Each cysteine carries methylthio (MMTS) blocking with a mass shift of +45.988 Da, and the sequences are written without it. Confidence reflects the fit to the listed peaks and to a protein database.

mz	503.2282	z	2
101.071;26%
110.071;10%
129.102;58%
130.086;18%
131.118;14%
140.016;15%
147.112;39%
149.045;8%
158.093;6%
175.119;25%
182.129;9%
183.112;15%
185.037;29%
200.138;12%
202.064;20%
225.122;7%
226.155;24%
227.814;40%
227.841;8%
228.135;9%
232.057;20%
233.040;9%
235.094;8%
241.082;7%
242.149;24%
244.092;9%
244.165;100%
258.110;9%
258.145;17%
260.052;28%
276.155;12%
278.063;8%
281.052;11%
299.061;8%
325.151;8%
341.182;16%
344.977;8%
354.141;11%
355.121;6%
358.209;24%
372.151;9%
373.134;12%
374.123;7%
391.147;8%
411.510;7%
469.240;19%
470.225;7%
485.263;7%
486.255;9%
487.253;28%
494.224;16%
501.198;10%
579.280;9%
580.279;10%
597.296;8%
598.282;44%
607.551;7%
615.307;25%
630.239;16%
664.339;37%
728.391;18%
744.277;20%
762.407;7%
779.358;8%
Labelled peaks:
- y2, 244.165
- y1-H2O, 129.102
- y5-NH3, 598.282
- y1, 147.112
- b2-H2O, 260.052
- y4, 487.253
- a1, 101.071
- y5, 615.307
- y2-H2O, 226.155
- y3, 358.209
- int. LQ, 242.149
- b6-H2O, 744.277
- y4-H2O, 469.240
- y1-NH3, 130.086
- y6, 728.391
- precursor-H2O++, 494.224
- b5-H2O, 630.239
- y3-NH3, 341.182
- b3-H2O, 373.134
- int. QEN-H2O, 354.141
- b4-H2O, 501.198
- int. QE, 258.110
- int. QEN, 372.151
- int. EN, 244.092
- b2, 278.063
- b3, 391.147
- y5-H2O, 597.296
- b3-NH3, 374.123
- y4-NH3, 470.225
Putative IDs: {"QCLQENPK": "confident, 99%"}
Mods: only the fixed ones | Molecular formula: C40H68N12O14S2 | Calculated mass: 1004.4419 Da | Explained intensity: 59% | Bonds covered: 6 of 7 | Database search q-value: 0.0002 | Species: Homo sapiens | Neutral mass: 1004.442 Da

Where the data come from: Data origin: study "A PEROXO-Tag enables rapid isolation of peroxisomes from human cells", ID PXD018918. Material from Homo sapiens was analysed. Sample details: strain: HEK293T; material: whole-cell lysate; extract: none (whole-cell digest); pool: Control-PEROXO and HA-PEROXO cells combined, high pH fractionated. The proteins had been digested by trypsin. Instrument = Q Exactive HF-X.